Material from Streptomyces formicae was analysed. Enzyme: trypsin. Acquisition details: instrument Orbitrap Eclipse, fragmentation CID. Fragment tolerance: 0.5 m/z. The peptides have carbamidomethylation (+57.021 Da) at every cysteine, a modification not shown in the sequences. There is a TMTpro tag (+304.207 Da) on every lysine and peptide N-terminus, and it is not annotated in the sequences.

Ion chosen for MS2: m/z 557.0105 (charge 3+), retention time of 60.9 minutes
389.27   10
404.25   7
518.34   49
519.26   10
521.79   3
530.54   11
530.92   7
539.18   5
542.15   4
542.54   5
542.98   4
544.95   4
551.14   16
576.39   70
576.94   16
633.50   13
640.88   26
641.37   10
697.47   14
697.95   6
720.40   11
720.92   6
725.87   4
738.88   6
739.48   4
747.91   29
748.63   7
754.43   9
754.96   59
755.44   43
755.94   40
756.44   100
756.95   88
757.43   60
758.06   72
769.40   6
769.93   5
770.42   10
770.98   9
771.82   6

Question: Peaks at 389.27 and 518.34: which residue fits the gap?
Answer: The peaks are 129.07 apart, matching glutamate (E) with residue mass 129.04.

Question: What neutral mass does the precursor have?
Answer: Applying (m/z − 1.00728) × 3 yields 1668.010 Da.

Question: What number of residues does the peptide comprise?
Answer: It contains 9 residues.

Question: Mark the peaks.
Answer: 389.27 -> y3, 404.25 -> b1, 518.34 -> y4, 519.26 -> y4+i, 551.14 -> precursor-H2O^3, 576.39 -> a3 or b5^2, 633.50 -> y5 or y8^2, 640.88 -> b6^2, 697.47 -> b7^2, 747.91 -> b8^2

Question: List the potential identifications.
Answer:
1) VLSKDELTR	0.99